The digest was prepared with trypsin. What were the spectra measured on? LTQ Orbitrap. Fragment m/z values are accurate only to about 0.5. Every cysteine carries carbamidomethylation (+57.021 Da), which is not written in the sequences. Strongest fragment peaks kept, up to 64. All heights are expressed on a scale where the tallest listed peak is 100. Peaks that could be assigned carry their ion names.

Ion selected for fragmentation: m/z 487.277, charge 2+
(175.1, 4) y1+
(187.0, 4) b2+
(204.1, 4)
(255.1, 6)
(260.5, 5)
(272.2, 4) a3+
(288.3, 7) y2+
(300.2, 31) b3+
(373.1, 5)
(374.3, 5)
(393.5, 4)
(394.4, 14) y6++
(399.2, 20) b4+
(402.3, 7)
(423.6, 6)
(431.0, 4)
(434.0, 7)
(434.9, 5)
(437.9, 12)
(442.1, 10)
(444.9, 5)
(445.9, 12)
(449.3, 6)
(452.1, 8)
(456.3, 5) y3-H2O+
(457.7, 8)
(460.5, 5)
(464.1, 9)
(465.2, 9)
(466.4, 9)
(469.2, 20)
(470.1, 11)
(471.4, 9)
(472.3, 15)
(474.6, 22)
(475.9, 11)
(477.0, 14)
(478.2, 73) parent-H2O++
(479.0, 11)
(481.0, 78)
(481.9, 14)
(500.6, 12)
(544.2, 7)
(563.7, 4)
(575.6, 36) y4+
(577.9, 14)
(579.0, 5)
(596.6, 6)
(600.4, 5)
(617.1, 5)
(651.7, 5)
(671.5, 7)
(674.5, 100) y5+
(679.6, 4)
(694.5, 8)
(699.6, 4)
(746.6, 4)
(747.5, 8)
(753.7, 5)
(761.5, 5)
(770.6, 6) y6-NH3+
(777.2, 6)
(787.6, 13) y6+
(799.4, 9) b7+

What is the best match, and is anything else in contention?
DAIVTWIR
Estimated probability: 99%